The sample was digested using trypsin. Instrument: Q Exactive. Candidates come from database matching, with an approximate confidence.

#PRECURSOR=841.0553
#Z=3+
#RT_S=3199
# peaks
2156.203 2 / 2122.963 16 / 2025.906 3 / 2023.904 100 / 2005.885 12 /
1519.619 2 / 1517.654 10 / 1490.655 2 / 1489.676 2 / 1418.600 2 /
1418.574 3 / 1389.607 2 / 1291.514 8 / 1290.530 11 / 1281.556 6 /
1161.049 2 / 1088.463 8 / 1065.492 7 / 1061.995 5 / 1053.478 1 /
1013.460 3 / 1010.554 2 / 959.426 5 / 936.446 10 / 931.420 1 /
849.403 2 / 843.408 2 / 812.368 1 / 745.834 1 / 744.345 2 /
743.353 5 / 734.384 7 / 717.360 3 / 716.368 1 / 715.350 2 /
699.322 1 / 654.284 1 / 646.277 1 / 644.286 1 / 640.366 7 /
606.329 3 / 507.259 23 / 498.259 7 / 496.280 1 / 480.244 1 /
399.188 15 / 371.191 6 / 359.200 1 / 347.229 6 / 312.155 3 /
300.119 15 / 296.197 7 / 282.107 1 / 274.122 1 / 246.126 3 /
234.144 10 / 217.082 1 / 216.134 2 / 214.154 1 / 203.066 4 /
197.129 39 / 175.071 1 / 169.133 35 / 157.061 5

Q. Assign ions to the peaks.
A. 169.13 -> internal PV-CO | 175.07 -> a2 | 197.13 -> internal PV | 203.07 -> b2 | 216.13 -> y2-H2O | 217.08 -> internal SE | 234.14 -> y2 | 246.13 -> internal C(cam)L-CO | 274.12 -> internal C(cam)L | 282.11 -> b3-H2O | 296.20 -> internal PVV | 300.12 -> b3 | 312.16 -> internal DPV | 347.23 -> y3 | 371.19 -> a4 | 399.19 -> b4 | 480.24 -> b5-H2O | 498.26 -> b5 | 507.26 -> y4 | 606.33 -> y5 | 644.29 -> internal PC(cam)RET | 716.37 -> y6-H2O | 717.36 -> y6-NH3 | 734.38 -> y6 | 743.35 -> internal PC(cam)RETV | 936.45 -> y8 | 1053.48 -> y18-NH3^2 | 1062.00 -> y18^2 | 1065.49 -> y9 | 1281.56 -> y11 | 2005.89 -> y17-H2O | 2023.90 -> y17 | 2122.96 -> y18

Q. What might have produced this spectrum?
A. SDPVVPC(cam)RETVSEESDQVC(cam)LSK (99%)

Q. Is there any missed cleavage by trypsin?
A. Total missed: 1 (after R8).

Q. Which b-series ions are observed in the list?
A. b2, b3, b4 and b5.